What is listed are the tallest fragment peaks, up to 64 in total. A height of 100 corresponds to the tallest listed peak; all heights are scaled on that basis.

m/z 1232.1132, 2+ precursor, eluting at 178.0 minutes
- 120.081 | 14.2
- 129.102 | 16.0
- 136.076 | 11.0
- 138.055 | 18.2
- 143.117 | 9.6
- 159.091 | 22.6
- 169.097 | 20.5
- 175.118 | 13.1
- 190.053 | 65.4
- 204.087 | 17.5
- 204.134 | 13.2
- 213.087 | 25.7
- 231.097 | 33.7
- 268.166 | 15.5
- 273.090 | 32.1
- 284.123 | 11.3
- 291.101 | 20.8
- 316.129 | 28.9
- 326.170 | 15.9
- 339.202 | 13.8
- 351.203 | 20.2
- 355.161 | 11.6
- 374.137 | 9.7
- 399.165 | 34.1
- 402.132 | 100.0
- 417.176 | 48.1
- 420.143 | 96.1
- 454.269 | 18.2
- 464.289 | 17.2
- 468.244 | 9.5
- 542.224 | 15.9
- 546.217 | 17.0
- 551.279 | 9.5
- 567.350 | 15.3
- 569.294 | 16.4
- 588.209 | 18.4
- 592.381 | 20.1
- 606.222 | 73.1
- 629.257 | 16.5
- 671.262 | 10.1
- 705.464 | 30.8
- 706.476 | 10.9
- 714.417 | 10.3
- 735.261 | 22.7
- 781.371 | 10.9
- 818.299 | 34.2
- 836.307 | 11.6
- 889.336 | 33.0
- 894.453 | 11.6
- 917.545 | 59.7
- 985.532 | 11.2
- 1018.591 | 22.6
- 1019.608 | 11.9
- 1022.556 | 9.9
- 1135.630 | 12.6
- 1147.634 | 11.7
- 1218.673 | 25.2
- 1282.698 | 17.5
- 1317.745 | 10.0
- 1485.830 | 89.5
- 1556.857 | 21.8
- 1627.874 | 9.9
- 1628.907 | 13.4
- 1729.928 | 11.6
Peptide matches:
1) [Acetyl]-M[Oxidation]TEWETAAPAVAETPDIKLFGK, very high, 99%
Modified residues: acetylation on the N-terminus and oxidation on M1; Elemental formula: C111H171N25O36S; Calculated monoisotopic mass: 2462.2039 Da; Precursor mass error: +3.2 ppm; Bond coverage: 18 of 21; Protein match: Small ribosomal subunit protein uS7 (RPS5, P46782); Location: 1-22; Organism: Homo sapiens
Peak annotations: {"120.081": "F immonium", "129.102": "y1-H2O+", "159.091": "W immonium", "169.097": "int AP", "190.053": "b1+", "204.134": "y2+", "213.087": "int PD", "231.097": "int TE", "268.166": "int PAV", "273.090": "b2-H2O+", "291.101": "b2+", "316.129": "int EW", "326.170": "int PDI", "339.202": "int APAV", "351.203": "y3+", "399.165": "int TEW-H2O", "402.132": "b3-H2O+", "417.176": "int TEW", "420.143": "b3+", "464.289": "y4+", "468.244": "int PAVAE", "542.224": "b4-CH4SO+", "546.217": "int TEWE", "567.350": "int PDIKL", "569.294": "int PAVAET", "588.209": "b4-H2O+", "592.381": "y5+", "606.222": "b4+", "671.262": "b5-CH4SO+", "705.464": "y6+", "714.417": "int PDIKLF", "735.261": "b5+", "818.299": "b6-H2O+", "836.307": "b6+", "889.336": "b7-H2O+", "917.545": "y8+", "1018.591": "y9+", "1147.634": "y10+", "1218.673": "y11+", "1317.745": "y12+", "1485.830": "y14+", "1556.857": "y15+"}

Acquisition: Species of origin: Homo sapiens. Sample details: material: breast tumour tissue (FFPE) spiked with super-SILAC mix. The digesting enzyme was trypsin. The peptide ions were fragmented by HCD.